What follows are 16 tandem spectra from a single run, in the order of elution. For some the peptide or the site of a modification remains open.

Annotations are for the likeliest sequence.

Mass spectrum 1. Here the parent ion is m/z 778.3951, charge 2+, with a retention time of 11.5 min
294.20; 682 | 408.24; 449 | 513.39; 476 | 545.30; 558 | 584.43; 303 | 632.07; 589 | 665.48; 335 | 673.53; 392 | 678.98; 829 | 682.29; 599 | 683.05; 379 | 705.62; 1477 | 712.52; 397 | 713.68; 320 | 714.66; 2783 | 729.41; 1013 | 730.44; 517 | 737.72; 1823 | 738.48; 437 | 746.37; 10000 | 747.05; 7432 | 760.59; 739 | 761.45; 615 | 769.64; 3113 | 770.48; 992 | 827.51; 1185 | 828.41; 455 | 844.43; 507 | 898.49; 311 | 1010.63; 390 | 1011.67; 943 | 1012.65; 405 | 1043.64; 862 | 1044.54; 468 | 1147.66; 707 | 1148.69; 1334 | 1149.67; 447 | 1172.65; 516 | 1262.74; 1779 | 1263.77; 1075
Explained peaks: 294.20 y2 +M(ox)K, 408.24 y3 +N, 545.30 y4 +H, 729.41 y6 +AL, 844.43 y7 +N(deam), 1043.64 y9 +AQ, 1172.65 y10 +E, 678.98 y12^2+ +AL, 714.66 y13^2+ +A, 513.39 b5, 584.43 b6 +A, 712.52 b7 +Q, 827.51 b8 +N(deam), 898.49 b9 +A, 1011.67 b10 +L, 1148.69 b11 +H, 1262.74 b12 +N, 705.62 b13^2+ or y13-H2O^2+, 769.64 precursor-H2O^2+, 730.44 y6 isotope, 828.41 b8 isotope, 1012.65 b10 isotope, 1044.54 y9 isotope, 1149.67 b11 isotope, 1263.77 b12 isotope
Shortlist: {"KAALEAQN(deam)ALHNM(ox)K": 0.95}
Mods: deamidation on N8 and oxidation on M13
Precursor error: -4.4 ppm
Cleavages seen: 11 of 13
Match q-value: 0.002
Observed mass: 1554.776 Da

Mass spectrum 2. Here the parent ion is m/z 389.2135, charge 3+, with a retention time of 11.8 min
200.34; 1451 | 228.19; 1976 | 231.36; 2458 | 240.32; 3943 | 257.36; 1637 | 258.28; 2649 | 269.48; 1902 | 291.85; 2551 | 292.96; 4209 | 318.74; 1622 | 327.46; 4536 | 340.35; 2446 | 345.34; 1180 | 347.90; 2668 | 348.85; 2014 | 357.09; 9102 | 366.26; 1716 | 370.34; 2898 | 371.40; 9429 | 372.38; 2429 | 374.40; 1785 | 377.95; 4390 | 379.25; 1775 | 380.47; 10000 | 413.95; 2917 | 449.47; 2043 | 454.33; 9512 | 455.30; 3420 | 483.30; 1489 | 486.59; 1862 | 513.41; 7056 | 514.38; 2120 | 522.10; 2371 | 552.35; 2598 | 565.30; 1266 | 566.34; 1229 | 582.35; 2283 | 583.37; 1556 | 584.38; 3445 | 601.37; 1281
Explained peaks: 340.35 y3 +ALH, 454.33 y4 +N, 582.35 y5 +Q, 291.85 y5^2+, 327.46 y6^2+ +A, 513.41 b5, 257.36 b5^2+, 584.38 b6 +A, 292.96 b6^2+, 357.09 b7^2+ +Q, 413.95 b8^2+ +N, 449.47 b9^2+ +A, 347.90 b7-H2O^2+, 455.30 y4 isotope, 514.38 b5 isotope
Shortlist: {"KAALEAQNALH": 0.98}
Mods: none
Precursor error: -5.5 ppm
Cleavages seen: 5 of 10
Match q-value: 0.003
Observed mass: 1164.619 Da
Cleavage: one end was not made by the enzyme

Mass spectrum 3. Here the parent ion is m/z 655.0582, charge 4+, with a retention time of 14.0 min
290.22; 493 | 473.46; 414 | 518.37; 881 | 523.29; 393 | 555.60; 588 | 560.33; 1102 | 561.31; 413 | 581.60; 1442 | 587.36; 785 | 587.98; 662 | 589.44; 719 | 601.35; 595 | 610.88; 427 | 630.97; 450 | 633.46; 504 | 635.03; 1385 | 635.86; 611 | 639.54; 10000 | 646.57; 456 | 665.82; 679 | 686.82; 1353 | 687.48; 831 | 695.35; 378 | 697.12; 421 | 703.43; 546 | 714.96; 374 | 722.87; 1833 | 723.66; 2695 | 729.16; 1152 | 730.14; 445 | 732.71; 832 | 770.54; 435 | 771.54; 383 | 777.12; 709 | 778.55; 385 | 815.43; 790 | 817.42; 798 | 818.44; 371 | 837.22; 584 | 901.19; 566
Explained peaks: 290.22 y2 +DR, 518.37 y4 +VE, 589.44 y5 +A, 703.43 y6 +N, 817.42 y7 +N, 581.60 y10^2+ +SEK, 722.87 y13^2+ +PAD, 686.82 y18^3+, 732.71 y19^3+ +H, 560.33 b5, 770.54 b7 +PI, 523.29 b9^2+ +QM(ox), 587.36 b10^2+ +K, 729.16 b13^2+ +PAD, 901.19 b16^2+ +SEK, 561.31 b5 isotope, 818.44 y7 isotope
Shortlist: {"PGMHHPIQM(ox)KPADSEKNNAVEDR": 0.80, "PGM(ox)HHPIQMKPADSEKNNAVEDR": 0.15}
Observed mass: 2616.204 Da

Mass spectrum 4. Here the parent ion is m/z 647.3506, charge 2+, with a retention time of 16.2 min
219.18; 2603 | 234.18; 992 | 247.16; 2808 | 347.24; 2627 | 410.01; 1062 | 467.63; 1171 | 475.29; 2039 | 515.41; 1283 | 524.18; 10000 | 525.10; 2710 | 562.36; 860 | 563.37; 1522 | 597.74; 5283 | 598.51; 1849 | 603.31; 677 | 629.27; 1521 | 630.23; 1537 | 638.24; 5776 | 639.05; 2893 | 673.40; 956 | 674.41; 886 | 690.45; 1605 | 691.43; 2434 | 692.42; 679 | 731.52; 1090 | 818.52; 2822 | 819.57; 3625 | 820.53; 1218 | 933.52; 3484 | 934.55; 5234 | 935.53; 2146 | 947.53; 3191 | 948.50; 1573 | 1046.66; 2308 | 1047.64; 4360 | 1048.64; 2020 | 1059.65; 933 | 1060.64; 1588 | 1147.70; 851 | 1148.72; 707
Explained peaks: 234.18 y2 +SK, 347.24 y3 +L, 563.37 y5 +TN(deam), 691.43 y6 +Q, 819.57 y7 +K, 934.55 y8 +D, 1047.64 y9 +I, 524.18 y9^2+, 597.74 y10^2+ +F, 247.16 b2 +VF, 475.29 b4 +ID, 603.31 b5 +K, 731.52 b6 +Q, 947.53 b8 +TN(deam), 1060.64 b9 +L, 1147.70 b10 +S, 673.40 y6-H2O, 515.41 y9-H2O^2+, 219.18 a2, 638.24 precursor-H2O^2+, 692.42 y6 isotope, 820.53 y7 isotope, 935.53 y8 isotope, 948.50 b8 isotope, 1048.64 y9 isotope, 1148.72 b10 isotope
Shortlist: {"VFIDKQTN(deam)LSK": 0.98}
Mods: deamidation on N8
Precursor error: -8.5 ppm
Cleavages seen: 9 of 10
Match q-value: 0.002
Observed mass: 1292.687 Da

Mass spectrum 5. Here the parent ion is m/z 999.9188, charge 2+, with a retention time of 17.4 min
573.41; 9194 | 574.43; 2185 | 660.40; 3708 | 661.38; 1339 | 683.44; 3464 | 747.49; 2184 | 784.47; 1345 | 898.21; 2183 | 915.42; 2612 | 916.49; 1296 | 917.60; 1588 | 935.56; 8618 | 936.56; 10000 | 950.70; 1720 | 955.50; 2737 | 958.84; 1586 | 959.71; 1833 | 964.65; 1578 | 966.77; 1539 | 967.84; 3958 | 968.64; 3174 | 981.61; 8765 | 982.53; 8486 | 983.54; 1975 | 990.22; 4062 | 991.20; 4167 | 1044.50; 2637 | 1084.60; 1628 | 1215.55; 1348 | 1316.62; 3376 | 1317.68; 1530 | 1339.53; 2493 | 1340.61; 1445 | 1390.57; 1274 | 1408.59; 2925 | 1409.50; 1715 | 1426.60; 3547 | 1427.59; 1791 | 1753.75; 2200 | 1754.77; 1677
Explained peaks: 573.41 y5, 660.40 y6 +S, 747.49 y7 +S, 955.50 y9 +GC(triox), 1084.60 y10 +E, 1215.55 y11 +M, 1316.62 y12 +T, 964.65 y17^2+, 683.44 b6, 784.47 b7 +T, 915.42 b8 +M, 1044.50 b9 +E, 1339.53 b12 +GC(triox)S, 1426.60 b13 +S, 1753.75 b16 +PMV, 1408.59 b13-H2O, 991.20 precursor-H2O^2+, 574.43 y5 isotope, 661.38 y6 isotope, 916.49 b8 isotope, 1317.68 y12 isotope, 1340.61 b12 isotope, 1427.59 b13 isotope, 1754.77 b16 isotope
Shortlist: {"AM(ox)HQAQTMEGC(triox)SSPMVVK": 0.90}
Mods: oxidation on M2 and trioxidation on C11
Precursor error: -4.2 ppm
Cleavages seen: 9 of 17
Observed mass: 1997.823 Da

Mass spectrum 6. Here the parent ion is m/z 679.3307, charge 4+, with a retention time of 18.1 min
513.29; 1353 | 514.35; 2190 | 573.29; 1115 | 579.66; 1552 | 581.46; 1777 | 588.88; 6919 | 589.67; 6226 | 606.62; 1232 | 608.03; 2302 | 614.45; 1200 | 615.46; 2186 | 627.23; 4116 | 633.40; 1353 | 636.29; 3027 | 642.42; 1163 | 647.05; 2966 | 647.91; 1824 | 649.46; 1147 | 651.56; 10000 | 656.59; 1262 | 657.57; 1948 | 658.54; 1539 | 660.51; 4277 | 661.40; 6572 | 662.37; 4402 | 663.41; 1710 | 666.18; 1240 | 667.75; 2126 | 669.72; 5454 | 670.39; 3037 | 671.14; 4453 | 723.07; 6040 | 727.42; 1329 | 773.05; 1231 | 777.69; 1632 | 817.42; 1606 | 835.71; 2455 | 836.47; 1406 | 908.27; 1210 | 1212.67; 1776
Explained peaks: 817.42 y7, 581.46 y10^2+ +SEK, 723.07 y13^2+ +PAD, 773.05 y20^3+, 835.71 y22^3+ +GM, 636.29 b11^2+, 777.69 b14^2+ +PAD
Shortlist: {"LPGMHHPIQMKPADSEKNNAVEDR": 0.85}
Mods: none
Precursor error: -4.7 ppm
Cleavages seen: 5 of 23
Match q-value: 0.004
Observed mass: 2713.294 Da
Cleavage: one end was not made by the enzyme

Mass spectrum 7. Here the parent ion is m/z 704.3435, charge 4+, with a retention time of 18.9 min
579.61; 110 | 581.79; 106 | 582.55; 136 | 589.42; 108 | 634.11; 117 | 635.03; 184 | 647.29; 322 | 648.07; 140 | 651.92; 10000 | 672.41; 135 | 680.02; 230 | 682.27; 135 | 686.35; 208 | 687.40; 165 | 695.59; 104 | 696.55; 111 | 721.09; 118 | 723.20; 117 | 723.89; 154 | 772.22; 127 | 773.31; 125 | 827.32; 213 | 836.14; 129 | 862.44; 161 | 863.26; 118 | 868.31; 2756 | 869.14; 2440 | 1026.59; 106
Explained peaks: 868.31 y23^3+, 827.32 b15^2+
Shortlist: {"VLPGMHHPIQMKPADSEKNN(deam)AVEDR": 0.30, "VLPGMHHPIQMKPADSEKN(deam)NAVEDR": 0.25}
Observed mass: 2813.345 Da

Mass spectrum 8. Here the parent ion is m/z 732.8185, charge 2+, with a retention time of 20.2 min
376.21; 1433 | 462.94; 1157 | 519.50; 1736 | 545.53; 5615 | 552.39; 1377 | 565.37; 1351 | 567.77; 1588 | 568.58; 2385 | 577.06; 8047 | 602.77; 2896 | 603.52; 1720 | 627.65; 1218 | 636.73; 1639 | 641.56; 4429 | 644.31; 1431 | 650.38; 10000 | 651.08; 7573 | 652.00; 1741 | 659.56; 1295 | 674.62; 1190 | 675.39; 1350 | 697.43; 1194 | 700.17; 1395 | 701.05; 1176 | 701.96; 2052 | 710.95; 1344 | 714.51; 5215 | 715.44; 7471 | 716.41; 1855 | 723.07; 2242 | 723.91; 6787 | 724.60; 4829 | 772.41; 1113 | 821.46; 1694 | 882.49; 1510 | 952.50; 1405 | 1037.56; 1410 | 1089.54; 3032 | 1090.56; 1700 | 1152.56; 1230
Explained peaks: 565.37 y4, 821.46 y6 +KQ, 952.50 y7 +M, 1089.54 y8 +H, 545.53 y8^2+, 602.77 y9^2+ +D, 376.21 b3 +YPD, 644.31 b5 +HM, 772.41 b6 +K, 1037.56 b8 +QH, 519.50 b8^2+, 1152.56 b9 +D, 577.06 b9^2+, 650.38 b10^2+ +F, 675.39 y5-H2O, 882.49 b7-H2O, 723.91 precursor-H2O^2+, 1090.56 y8 isotope
Shortlist: {"YPDHMKQHDFF": 0.99}
Mods: none
Precursor error: -4.6 ppm
Cleavages seen: 9 of 10
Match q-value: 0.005
Observed mass: 1463.622 Da
Cleavage: one end was not made by the enzyme

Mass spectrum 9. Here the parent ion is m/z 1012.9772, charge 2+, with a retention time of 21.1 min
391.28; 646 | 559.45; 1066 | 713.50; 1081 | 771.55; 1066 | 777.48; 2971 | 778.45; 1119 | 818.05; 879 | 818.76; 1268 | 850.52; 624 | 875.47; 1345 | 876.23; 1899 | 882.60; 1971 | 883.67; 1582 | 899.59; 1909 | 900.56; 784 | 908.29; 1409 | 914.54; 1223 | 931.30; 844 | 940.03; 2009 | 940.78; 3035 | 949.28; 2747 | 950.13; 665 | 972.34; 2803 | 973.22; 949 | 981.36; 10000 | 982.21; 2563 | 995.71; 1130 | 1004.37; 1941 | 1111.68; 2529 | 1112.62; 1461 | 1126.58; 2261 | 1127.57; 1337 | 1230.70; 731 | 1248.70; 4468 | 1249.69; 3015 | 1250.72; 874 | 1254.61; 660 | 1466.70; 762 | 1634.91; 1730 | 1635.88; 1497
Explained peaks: 559.45 y5, 771.55 y7 +PD, 899.59 y8 +Q, 1111.68 y10 +PD, 1248.70 y11 +H, 1634.91 y15, 818.05 y15^2+, 875.47 y16^2+ +N(deam), 949.28 y17^2+ +M(ox), 391.28 b3 +KM(ox)N(deam), 777.48 b7, 914.54 b8 +H, 1126.58 b10 +PD, 1254.61 b11 +Q, 1466.70 b13 +PD, 882.60 y8-NH3, 1230.70 y11-H2O, 940.03 b17^2+ or y17-H2O^2+, 1004.37 precursor-H2O^2+, 778.45 b7 isotope, 900.56 y8 isotope, 1112.62 y10 isotope, 1127.57 b10 isotope, 1249.69 y11 isotope, 1635.88 y15 isotope
Shortlist: {"KM(ox)N(deam)GTLDHPDQPDLDAIK": 0.98}
Mods: oxidation on M2 and deamidation on N3
Precursor error: -6.0 ppm
Cleavages seen: 8 of 17
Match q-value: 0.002
Observed mass: 2023.940 Da

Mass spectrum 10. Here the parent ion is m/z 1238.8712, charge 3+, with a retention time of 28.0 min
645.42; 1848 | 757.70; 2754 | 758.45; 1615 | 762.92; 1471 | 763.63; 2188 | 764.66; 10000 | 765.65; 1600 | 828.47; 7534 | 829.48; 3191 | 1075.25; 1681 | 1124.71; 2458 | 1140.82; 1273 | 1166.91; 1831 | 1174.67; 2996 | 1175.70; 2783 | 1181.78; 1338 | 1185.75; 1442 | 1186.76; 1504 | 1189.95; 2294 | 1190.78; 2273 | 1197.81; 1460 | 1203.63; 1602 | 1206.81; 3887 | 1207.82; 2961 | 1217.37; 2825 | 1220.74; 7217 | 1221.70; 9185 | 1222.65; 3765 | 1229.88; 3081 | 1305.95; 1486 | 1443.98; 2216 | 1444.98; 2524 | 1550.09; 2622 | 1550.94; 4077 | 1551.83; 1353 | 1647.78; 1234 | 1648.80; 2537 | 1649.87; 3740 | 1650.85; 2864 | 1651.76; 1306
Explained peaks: 645.42 y6, 757.70 y14^2+, 1075.25 y21^2+, 1649.87 y31^2+, 1217.37 b12
Shortlist: {"QGSGSSQ(deam)PMEVQEGYGFGSGDDPYSSAEPHVSGVKR": 0.20, "QGSGSSQPMEVQ(deam)EGYGFGSGDDPYSSAEPHVSGVKR": 0.15}
Observed mass: 3713.592 Da

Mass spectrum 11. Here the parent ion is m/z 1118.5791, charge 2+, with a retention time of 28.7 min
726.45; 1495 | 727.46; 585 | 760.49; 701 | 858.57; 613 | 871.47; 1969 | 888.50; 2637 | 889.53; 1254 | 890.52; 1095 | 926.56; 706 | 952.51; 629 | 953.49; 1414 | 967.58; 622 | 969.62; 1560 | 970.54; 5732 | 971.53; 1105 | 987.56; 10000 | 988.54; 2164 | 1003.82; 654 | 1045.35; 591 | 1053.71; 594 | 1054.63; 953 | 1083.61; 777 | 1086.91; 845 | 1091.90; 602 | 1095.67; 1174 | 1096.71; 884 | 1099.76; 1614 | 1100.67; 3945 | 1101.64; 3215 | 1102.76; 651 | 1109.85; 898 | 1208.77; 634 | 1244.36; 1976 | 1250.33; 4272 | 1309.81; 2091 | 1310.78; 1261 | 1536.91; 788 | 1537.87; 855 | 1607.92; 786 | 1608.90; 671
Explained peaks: 967.58 y8, 1095.67 y9 +Q, 1208.77 y10 +L, 1309.81 y11 +T, 1537.87 y13 +N(deam)I, 760.49 y13-H2O^2+, 1109.85 precursor-H2O^2+, 1096.71 y9 isotope, 1310.78 y11 isotope
Shortlist: {"TQQAAQAN(deam)ITLQEQIEAIHK": 0.20, "TQQAAQANITLQ(deam)EQIEAIHK": 0.15, "TQQAAQ(deam)ANITLQEQIEAIHK": 0.10, "TQ(deam)QAAQANITLQEQIEAIHK": 0.10}
Observed mass: 2235.144 Da

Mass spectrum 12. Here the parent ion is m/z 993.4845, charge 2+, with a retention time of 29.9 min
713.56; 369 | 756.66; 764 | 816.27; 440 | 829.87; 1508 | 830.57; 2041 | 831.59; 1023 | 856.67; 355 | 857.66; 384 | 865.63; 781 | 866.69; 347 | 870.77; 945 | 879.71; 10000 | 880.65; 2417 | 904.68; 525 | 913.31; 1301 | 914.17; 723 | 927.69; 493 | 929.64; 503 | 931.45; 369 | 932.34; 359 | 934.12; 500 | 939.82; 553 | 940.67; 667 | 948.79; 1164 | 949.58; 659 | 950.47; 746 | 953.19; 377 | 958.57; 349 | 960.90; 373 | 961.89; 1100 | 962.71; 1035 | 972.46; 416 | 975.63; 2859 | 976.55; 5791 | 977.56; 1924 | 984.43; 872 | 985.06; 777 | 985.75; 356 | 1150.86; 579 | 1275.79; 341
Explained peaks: nothing assigned
Shortlist: unidentified
Observed mass: 1984.954 Da

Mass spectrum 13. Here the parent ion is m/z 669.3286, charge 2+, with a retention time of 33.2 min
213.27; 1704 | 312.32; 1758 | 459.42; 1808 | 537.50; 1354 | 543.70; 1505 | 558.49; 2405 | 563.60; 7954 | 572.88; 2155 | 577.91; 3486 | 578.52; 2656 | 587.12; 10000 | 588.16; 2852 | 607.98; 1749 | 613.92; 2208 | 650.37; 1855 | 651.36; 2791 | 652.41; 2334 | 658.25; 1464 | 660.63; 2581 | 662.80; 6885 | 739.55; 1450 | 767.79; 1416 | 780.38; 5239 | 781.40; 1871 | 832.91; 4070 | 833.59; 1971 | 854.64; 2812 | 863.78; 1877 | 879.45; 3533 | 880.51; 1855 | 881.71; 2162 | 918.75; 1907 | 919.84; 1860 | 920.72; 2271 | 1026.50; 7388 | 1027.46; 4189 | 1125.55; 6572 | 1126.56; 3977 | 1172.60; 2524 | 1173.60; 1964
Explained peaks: 780.38 y7, 879.45 y8 +V, 1026.50 y9 +F, 1125.55 y10 +V, 563.60 y10^2+, 213.27 b2 +IV, 312.32 b3 +V, 459.42 b4 +F, 558.49 b5 +V, 1172.60 b11, 587.12 b11^2+, 660.63 precursor-H2O^2+, 781.40 y7 isotope, 880.51 y8 isotope, 1027.46 y9 isotope, 1126.56 y10 isotope, 1173.60 b11 isotope
Shortlist: {"IVVFVDM(ox)GHSAF": 0.85}
Mods: oxidation on M7
Precursor error: -4.4 ppm
Cleavages seen: 5 of 11
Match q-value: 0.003
Observed mass: 1336.643 Da
Cleavage: one end was not made by the enzyme

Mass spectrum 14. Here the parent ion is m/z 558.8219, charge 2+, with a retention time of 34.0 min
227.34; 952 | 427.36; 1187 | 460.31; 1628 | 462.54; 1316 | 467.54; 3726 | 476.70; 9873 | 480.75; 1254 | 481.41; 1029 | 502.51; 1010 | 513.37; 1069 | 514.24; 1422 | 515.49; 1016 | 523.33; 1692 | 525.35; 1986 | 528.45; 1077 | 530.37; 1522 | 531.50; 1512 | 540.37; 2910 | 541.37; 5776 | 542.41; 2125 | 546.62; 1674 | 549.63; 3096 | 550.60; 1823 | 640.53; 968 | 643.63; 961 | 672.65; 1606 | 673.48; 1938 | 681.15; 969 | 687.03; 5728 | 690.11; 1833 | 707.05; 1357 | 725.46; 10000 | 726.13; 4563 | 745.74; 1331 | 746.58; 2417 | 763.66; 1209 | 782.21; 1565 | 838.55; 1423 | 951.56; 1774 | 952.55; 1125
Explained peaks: 480.75 y8^2+, 530.37 y9^2+ +V, 525.35 b5, 640.53 b6 +D, 838.55 b8 +PT, 951.56 b9 +L, 549.63 precursor-H2O^2+, 952.55 b9 isotope
Shortlist: {"GVVLRDPTLF": 0.99}
Mods: none
Precursor error: -4.2 ppm
Cleavages seen: 6 of 9
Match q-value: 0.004
Observed mass: 1115.629 Da
Cleavage: one end was not made by the enzyme

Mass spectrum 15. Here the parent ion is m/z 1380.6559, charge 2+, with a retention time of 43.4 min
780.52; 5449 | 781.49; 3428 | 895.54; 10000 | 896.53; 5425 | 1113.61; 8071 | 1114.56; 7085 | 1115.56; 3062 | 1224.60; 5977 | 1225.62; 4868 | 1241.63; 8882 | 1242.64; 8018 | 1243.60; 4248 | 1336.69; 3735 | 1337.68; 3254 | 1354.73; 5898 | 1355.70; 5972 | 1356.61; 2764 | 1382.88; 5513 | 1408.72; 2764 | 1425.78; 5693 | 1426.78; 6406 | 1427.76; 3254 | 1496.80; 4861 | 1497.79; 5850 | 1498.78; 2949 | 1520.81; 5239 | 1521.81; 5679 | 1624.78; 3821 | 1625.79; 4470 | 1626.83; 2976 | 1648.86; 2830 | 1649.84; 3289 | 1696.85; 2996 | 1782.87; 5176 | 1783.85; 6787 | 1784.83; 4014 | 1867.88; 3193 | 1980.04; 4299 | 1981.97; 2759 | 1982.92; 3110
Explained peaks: 780.52 y7, 1336.69 b13, 1520.81 b15 +AI, 1648.86 b16 +Q, 781.49 y7 isotope, 1337.68 b13 isotope, 1521.81 b15 isotope, 1649.84 b16 isotope
Shortlist: {"GFVSYDNPVSAQAAIQSMNGFQIGMK": 0.40}
Observed mass: 2759.297 Da

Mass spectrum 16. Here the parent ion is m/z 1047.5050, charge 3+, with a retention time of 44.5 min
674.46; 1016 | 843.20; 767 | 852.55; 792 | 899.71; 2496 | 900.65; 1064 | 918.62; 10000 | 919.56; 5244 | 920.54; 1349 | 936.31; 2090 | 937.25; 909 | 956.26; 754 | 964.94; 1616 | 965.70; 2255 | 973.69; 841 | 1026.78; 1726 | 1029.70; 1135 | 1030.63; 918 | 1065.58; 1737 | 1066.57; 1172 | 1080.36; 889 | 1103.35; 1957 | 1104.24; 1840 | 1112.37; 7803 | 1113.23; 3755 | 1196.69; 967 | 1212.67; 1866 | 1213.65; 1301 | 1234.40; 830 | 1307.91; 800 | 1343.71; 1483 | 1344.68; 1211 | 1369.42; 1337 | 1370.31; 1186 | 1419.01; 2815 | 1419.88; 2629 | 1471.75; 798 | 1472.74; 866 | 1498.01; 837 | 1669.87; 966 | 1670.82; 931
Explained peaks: 674.46 y7, 918.62 y9 +PF, 1065.58 y10 +M(ox), 1212.67 y11 +F, 1343.71 y12 +M, 1471.75 y13 +Q, 1307.91 y23^2+, 1669.87 b14, 899.71 b15^2+ +Q, 964.94 b16^2+ +M, 1112.37 b18^2+ +FM(ox), 1234.40 b20^2+ +PF, 1369.42 b23^2+ +GNV, 1419.01 b24^2+ +V, 1498.01 b26^2+ +SA, 1029.70 b17-H2O^2+, 919.56 y9 isotope, 1066.57 y10 isotope, 1213.65 y11 isotope, 1344.68 y12 isotope, 1472.74 y13 isotope, 1670.82 b14 isotope
Shortlist: {"IYHLPQEFGDQDLLQMFM(ox)PFGNVVSAK": 0.90}
Mods: oxidation on M18
Precursor error: -6.9 ppm
Cleavages seen: 10 of 26
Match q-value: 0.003
Observed mass: 3139.493 Da
Cleavage: one end was not made by the enzyme

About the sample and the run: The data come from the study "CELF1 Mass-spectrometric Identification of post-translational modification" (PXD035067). The biological source of the sample is Homo sapiens. Recorded for this sample: strain: MCF-10A; material: cells, GFP-CELF1 immunoprecipitate gel band; genotype: overexpression of GFP-tagged wild-type CELF1; extract: trypsin digest. The proteins underwent trypsin digestion. Fragmentation: CID; instrument: Orbitrap Fusion Lumos. Fragment masses are of low resolution, good to about 0.5 m/z.